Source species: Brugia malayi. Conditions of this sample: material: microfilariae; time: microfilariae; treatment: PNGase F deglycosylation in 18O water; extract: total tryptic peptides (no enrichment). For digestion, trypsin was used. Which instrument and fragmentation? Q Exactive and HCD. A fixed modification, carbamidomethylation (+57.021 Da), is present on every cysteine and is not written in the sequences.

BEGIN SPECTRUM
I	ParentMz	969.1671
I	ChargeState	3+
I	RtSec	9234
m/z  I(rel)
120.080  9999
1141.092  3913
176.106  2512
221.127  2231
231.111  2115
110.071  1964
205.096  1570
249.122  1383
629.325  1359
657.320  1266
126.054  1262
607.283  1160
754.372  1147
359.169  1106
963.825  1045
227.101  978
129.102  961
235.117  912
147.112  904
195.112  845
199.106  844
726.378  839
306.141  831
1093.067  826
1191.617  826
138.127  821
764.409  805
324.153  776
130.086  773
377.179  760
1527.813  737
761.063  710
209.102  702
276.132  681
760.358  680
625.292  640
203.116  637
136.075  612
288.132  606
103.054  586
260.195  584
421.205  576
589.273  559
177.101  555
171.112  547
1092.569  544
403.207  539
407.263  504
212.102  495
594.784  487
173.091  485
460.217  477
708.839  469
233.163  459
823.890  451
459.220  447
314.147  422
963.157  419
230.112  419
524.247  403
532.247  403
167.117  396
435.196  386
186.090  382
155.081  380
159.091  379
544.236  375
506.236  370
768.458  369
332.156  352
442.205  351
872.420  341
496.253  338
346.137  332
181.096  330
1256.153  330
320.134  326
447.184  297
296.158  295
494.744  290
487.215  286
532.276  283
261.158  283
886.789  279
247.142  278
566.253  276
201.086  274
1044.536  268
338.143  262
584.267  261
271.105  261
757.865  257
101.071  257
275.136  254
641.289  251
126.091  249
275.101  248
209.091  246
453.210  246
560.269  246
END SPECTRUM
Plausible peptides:
* FTFGATPPPEYGLPPHAEIDFTLFLK (0.90)
Modifications: none
Precursor mass error: +1.9 ppm
Explained intensity: 71%
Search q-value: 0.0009
Annotated peaks: 147.112 y1 | 260.195 y2 | 407.263 y3 | 768.458 y6 | 1527.813 y13 | 764.409 y13(2+) | 1092.569 y19(2+) | 1141.092 y20(2+) | 1191.617 y21(2+) | 249.122 b2 | 453.210 b4 | 524.247 b5 | 625.292 b6 | 129.102 y1-H2O | 130.086 y1-NH3 | 231.111 b2-H2O | 435.196 b4-H2O | 506.236 b5-H2O | 607.283 b6-H2O | 221.127 a2 | 496.253 a5 | 963.157 parent-H2O(3+) | 155.081 int. AT-H2O | 167.117 int. PP-CO | 171.112 int. GL | 173.091 int. AT | 177.101 int. FG-CO | 181.096 int. TP-H2O | 195.112 int. PP | 199.106 int. TP | 201.086 int. AE | 205.096 int. FG | 209.091 int. PE-H2O | 209.102 int. HA | 212.102 int. GAT-H2O | 227.101 int. PE | 230.112 int. GAT | 233.163 int. LF-CO | 235.117 int. PH | 261.158 int. LF | 276.132 int. FGA | 288.132 int. TFG-H2O | 296.158 int. TPP | 306.141 int. TFG | 320.134 int. HAE-H2O | 324.153 int. PPE | 338.143 int. HAE | 377.179 int. TFGA | 403.207 int. PPHA | 421.205 int. PPPE | 447.184 int. PEYG | 487.215 int. PPEY | 532.247 int. PPHAE | 544.236 int. PPEYG | 560.269 int. PEYGL | 584.267 int. PPPEY | 641.289 int. PPPEYG | 657.320 int. PPEYGL | 110.071 immonium H | 120.080 immonium F | 136.075 immonium Y | 1093.067 y19(2+) M+1